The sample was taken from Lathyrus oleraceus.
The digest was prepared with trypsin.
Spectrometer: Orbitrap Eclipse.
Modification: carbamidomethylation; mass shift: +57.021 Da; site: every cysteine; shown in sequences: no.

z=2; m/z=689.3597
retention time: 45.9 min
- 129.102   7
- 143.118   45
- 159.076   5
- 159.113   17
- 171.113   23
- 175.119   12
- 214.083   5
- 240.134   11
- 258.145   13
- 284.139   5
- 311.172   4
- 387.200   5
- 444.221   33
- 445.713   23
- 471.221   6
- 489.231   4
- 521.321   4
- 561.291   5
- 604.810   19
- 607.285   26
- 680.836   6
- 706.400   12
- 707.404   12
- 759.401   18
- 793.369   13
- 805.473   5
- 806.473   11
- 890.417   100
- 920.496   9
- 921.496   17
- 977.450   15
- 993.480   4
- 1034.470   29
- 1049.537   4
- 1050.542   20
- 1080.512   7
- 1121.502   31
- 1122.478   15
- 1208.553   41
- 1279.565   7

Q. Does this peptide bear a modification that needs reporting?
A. No, nothing to report.

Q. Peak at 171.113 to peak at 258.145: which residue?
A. A residue mass of 87.032, that of serine (S), matches the observed gap of 87.032.

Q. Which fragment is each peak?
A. 521.321 [y4], 706.400 [y6 +NA], 805.473 [y7 +V], 920.496 [y8 +D], 1049.537 [y9 +E], 171.113 [b2 +GI], 258.145 [b3 +S], 129.102 [y1-H2O], 240.134 [b3-H2O], 311.172 [b4-H2O], 143.118 [a2]

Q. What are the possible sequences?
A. GISAEDVNAAFRK 0.99
Another precursor seems to contribute: VASSGSPWYGPDR [z=2] - 175.119 [y1], 387.200 [y3], 444.221 [y4], 489.231 [b6], 607.285 [y5], 793.369 [y6], 890.417 [y7], 977.450 [y8], 1034.470 [y9], 1121.502 [y10], 1279.565 [y12]